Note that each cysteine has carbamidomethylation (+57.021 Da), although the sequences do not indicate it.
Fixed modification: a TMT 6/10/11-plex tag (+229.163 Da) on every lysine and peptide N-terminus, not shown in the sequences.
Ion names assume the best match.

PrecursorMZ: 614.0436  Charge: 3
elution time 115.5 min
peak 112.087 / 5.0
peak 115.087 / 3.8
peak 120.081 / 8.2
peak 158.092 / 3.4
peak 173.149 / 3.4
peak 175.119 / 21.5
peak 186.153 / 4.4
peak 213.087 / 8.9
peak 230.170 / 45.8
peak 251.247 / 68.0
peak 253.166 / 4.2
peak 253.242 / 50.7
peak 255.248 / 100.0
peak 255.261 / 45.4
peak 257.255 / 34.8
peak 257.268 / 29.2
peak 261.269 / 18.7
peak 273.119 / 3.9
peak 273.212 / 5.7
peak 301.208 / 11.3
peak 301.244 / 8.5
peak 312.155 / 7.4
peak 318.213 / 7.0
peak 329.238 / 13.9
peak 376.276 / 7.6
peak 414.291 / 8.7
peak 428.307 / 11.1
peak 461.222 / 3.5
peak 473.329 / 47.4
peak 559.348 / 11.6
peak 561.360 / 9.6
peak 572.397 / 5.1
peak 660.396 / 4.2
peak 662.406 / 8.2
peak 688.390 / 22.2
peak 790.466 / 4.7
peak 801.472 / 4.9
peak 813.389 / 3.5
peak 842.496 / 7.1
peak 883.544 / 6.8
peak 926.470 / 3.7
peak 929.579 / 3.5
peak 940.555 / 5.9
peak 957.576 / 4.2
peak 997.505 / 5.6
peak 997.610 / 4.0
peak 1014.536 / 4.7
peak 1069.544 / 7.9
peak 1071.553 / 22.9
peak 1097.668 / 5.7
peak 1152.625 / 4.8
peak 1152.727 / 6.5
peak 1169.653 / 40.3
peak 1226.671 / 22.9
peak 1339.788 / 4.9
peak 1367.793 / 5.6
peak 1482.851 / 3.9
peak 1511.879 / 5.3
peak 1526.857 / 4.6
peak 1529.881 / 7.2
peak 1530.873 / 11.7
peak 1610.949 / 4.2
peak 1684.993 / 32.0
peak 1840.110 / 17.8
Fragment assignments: 376.276 is y1 | 473.329 is y2 | 572.397 is y3 | 883.544 is y6 | 1152.727 is y8 | 1511.879 is y11 | 329.238 is b1 | 428.307 is b2 | 559.348 is b3 | 688.390 is b4 | 801.472 is b5 | 957.576 is b6 | 1169.653 is b8 | 1367.793 is b10 | 940.555 is b6-NH3 | 1152.625 is b8-NH3 | 301.244 is a1 | 660.396 is a4 | 929.579 is a6 | 1339.788 is a10 | 1840.110 is precursor | 312.155 is int. PDV | 112.087 is immonium R-NH3 | 230.170 is cleaved tag
Sequences that fit:
1. VVMELRPDVVPK (firm)
PTMs: only the fixed ones
Elemental formula: C78[13C]8H148N18[15N]2O21S
Calculated monoisotopic mass: 1839.1058 Da
Mass error: +1.7 ppm
Share of listed intensity explained: 33%
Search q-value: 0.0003
Taxon: Cyprinodon variegatus

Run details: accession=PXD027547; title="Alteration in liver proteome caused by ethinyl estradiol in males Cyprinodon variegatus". The sample is from Cyprinodon variegatus. enzyme=trypsin. Spectra were acquired on LTQ Orbitrap Elite.